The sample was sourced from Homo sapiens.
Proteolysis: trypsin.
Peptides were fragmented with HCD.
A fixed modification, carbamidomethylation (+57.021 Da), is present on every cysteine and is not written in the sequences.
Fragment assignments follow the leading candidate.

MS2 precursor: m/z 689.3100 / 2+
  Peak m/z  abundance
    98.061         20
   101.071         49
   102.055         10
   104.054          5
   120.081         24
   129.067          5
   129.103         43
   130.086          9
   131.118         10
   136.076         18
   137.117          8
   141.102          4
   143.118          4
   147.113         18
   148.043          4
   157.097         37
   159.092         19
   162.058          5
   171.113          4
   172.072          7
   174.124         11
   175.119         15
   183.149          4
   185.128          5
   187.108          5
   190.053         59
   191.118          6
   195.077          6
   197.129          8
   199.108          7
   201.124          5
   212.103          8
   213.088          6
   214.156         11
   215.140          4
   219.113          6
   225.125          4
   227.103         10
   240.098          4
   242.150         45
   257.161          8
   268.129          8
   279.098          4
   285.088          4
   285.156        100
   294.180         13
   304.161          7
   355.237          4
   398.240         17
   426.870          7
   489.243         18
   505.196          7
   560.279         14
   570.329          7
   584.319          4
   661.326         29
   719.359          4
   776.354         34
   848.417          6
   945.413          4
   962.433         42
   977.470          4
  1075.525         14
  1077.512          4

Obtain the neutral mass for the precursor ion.
Using (m/z − 1.00728) × 2, the mass is 1376.605 Da.

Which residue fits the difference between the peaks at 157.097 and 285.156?
The spacing of 128.059 matches glutamine (Q), whose residue mass is 128.059.

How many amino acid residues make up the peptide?
Number of residues: 11.

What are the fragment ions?
y1 +R	175.119
y2 +E	304.161
y4 +GQ	489.243
y5 +A	560.279
y6 +T	661.326
y7 +D	776.354
y8 +W	962.433
b1 +[Carbamyl]-L	157.097
b2 +Q	285.156
y8-NH3	945.413
b2-NH3	268.129
a1	129.103
a2	257.161
internal-AG	129.067
imm(Q)	101.071
imm(E)	102.055
imm(M)	104.054
imm(W)	159.092

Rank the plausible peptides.
[Carbamyl]-LQMWDTAGQER 99%

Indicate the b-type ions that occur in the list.
b1 and b2.